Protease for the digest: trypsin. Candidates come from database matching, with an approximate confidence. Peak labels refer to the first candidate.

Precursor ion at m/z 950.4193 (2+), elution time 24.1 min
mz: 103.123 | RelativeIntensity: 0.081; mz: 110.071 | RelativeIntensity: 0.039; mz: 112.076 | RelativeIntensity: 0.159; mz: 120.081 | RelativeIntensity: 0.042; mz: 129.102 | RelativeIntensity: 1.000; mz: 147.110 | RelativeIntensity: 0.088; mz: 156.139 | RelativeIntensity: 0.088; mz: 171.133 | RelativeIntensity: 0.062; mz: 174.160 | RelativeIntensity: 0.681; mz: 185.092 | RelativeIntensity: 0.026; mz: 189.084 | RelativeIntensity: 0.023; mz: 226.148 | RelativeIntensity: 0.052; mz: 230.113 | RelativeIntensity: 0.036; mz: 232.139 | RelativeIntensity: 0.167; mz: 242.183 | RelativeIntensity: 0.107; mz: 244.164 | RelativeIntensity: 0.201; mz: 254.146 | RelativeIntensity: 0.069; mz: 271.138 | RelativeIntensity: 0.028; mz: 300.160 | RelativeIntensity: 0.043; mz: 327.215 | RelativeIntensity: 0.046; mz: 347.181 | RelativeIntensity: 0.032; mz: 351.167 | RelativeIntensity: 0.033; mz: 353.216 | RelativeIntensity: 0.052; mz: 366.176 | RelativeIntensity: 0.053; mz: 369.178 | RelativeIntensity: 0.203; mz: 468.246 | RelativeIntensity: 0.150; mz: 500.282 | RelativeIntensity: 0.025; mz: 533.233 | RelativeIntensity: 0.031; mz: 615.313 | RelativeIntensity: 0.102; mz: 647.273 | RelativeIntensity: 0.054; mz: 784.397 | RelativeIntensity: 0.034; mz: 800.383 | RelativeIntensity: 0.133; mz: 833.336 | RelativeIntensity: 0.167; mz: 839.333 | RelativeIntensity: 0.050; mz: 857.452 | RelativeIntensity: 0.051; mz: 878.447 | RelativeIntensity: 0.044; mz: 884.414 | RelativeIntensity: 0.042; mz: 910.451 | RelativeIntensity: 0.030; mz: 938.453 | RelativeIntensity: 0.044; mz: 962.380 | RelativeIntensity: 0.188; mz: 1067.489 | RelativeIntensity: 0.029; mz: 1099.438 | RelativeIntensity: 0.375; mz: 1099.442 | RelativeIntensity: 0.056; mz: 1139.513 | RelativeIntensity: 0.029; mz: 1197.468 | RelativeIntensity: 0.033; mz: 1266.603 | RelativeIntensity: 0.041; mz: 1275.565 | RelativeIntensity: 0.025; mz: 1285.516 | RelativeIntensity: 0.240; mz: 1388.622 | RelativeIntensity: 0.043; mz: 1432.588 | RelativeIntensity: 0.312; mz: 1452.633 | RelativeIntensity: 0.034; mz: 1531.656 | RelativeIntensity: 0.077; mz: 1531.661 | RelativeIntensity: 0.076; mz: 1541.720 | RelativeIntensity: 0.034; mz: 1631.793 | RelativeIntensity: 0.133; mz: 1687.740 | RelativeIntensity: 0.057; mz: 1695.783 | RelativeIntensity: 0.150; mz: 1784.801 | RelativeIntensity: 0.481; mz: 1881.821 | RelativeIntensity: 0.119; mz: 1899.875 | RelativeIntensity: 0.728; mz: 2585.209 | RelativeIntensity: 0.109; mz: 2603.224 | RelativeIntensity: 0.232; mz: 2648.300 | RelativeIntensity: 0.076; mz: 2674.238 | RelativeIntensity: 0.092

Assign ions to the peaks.
232.14 (y2), 533.23 (y5), 647.27 (y6), 833.34 (y8), 962.38 (y9), 1099.44 (y10), 1285.52 (y11), 1432.59 (y12), 1531.66 (y13), 1687.74 (y14), 1784.80 (y15), 369.18 (b3), 468.25 (b4), 615.31 (b5), 938.45 (b7), 1067.49 (b8), 351.17 (b3-H2O), 185.09 (a2), 910.45 (a7), 353.22 (int. PK(fo)V), 110.07 (Imm-H), 120.08 (Imm-F)

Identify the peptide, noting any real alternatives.
DPK(fo)VFWHEGENGEDGR (confidence 85%)

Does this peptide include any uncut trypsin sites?
No missed cleavages.